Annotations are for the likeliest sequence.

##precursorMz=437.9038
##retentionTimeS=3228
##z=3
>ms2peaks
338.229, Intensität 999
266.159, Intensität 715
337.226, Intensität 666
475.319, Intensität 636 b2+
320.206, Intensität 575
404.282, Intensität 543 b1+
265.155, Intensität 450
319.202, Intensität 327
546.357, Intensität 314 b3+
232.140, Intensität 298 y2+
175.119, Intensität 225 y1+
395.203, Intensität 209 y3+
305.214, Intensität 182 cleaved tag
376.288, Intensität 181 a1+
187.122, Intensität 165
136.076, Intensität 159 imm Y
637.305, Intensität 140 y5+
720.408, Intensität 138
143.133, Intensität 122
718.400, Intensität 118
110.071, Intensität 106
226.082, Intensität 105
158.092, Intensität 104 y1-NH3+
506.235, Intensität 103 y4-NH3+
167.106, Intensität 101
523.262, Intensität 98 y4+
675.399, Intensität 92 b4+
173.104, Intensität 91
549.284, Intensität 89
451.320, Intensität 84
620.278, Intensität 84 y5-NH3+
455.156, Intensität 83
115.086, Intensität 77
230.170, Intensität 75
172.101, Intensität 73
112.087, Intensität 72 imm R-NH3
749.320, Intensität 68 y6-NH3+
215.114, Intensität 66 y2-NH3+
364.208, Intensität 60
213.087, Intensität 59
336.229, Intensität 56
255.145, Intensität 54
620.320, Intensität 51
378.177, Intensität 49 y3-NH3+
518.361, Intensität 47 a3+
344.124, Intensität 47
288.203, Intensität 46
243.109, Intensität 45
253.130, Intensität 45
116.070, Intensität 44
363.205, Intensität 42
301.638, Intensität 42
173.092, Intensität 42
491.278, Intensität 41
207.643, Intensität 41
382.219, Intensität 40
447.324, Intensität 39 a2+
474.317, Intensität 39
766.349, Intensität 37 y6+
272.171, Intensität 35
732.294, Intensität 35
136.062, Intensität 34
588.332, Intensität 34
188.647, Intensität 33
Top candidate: [TMTpro]-VAAENQYGR, 99%
Modifications: a TMTpro tag on the N-terminus | Elemental formula: C50[13C]7H91N15[15N]2O18 | Monoisotopic mass: 1310.6904 Da | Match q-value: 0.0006 | From protein: Titin (TTN, Q8WZ42) | Species: Homo sapiens

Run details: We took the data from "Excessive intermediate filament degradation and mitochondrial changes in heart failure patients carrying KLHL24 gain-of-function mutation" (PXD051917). The sample comes from Homo sapiens. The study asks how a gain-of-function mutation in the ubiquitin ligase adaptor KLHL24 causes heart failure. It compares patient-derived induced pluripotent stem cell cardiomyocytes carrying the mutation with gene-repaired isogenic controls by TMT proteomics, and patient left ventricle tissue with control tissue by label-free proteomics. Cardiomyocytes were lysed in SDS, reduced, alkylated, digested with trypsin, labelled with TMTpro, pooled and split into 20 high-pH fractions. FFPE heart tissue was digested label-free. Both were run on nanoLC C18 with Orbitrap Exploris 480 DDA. The digesting enzyme was trypsin. Instrument and fragmentation method: Orbitrap Exploris 480, HCD.